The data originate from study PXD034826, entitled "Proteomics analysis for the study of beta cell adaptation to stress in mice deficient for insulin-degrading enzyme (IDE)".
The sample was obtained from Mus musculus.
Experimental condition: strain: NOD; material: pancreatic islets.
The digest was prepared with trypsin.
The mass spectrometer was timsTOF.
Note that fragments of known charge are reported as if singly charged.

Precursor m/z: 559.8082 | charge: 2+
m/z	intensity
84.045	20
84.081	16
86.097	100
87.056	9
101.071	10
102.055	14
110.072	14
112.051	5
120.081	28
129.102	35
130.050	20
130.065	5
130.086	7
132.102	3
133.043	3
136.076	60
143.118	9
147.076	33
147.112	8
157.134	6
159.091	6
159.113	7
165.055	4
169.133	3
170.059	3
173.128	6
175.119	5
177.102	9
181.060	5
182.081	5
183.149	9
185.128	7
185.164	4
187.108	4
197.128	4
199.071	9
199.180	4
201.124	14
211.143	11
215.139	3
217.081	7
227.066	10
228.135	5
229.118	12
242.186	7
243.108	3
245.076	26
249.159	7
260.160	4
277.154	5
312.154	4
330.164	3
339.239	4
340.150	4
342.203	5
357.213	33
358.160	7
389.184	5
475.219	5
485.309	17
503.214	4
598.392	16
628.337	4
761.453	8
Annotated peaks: 86.097 is imm L/I, 136.076 is imm Y, 357.213 is y3, 147.076 is y1, 245.076 is b2, 130.050 is y1-NH3, 84.045 is imm E-H2O, 485.309 is y4, 598.392 is y5, 84.081 is imm K-NH3, 201.124 is int(DL-CO), 102.055 is a1, 229.118 is int(DL), 211.143 is int(PI), 227.066 is b2-H2O, 101.071 is imm Q, 183.149 is int(PI-CO), 761.453 is y6, 217.081 is a2, 249.159 is int(LY-CO), 242.186 is int(LK), 358.160 is b3, 277.154 is int(LY), 339.239 is int(LKP), 340.150 is b3-H2O, 503.214 is b4-H2O, 260.160 is y2, 330.164 is a3
Candidate: EDLYLKPIQ (confidence 0.99)
Modifications: none
Elemental formula: C52H83N11O16
Precursor error: -0.1 ppm
Explained intensity: 66%
Bonds covered: 7 of 8
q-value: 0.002
Order not fixed by the main ion series: E1-D2